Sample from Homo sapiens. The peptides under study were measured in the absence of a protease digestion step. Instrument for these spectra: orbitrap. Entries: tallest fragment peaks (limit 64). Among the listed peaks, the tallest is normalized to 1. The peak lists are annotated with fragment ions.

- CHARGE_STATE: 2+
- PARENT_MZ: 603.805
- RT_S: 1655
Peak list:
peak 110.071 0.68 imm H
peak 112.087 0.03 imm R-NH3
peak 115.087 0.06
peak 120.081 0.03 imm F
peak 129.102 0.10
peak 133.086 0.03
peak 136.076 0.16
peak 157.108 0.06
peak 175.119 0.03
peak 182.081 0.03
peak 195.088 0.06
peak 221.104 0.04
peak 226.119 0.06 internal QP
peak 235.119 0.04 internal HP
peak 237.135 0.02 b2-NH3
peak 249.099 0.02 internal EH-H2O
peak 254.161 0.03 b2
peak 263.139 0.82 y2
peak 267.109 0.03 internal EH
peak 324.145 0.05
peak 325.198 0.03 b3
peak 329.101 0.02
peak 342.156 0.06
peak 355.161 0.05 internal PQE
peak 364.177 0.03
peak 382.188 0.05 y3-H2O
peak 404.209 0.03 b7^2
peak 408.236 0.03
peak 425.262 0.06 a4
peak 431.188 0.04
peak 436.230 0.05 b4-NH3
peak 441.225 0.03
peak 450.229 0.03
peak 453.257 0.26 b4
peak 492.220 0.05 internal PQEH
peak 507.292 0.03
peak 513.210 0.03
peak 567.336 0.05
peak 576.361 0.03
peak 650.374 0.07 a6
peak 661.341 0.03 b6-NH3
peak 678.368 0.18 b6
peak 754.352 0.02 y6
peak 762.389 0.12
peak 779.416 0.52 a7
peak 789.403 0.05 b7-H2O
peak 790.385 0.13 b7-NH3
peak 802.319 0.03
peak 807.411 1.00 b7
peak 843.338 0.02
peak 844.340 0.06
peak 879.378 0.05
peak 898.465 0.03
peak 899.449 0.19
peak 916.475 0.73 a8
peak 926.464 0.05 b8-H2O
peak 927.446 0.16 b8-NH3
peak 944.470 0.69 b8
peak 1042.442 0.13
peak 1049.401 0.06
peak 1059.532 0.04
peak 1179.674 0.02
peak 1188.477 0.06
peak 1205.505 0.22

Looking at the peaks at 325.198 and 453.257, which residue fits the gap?
Observed 128.059, residue mass 128.059, matched to glutamine (Q).

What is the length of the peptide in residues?
10 residues in total.

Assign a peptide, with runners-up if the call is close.
- RPAQPQEHPF (0.99)